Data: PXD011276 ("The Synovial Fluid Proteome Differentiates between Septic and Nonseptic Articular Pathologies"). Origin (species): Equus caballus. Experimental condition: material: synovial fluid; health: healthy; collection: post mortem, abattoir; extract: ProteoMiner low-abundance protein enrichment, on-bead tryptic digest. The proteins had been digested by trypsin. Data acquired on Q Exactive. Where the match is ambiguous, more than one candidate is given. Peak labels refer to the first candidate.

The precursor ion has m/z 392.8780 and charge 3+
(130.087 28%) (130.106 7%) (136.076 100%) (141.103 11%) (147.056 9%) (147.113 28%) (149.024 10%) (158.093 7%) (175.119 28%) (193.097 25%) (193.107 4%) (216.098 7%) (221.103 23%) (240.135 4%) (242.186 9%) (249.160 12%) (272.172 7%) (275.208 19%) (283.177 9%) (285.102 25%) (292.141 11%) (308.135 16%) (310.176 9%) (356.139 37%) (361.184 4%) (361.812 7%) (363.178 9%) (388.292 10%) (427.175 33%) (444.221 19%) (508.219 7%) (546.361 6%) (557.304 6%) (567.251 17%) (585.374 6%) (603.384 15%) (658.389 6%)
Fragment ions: [(130.087, "y1-NH3"), (147.113, "y1"), (216.098, "int GGT"), (221.103, "b2-CH4SO"), (275.208, "y2"), (285.102, "b2"), (292.141, "b3-CH4SO"), (356.139, "b3"), (363.178, "b4-CH4SO"), (388.292, "y3"), (427.175, "b4"), (546.361, "y5"), (585.374, "y6-H2O"), (603.384, "y6")]
Peptide call: M[Oxidation]HAAFGGTLKK (very high, 99%)
Theoretical neutral mass: 1175.6121 Da
Error: +0.0 ppm
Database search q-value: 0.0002
Organism: Equus caballus
Order not fixed by the main ion series: M1-H2, G7-T8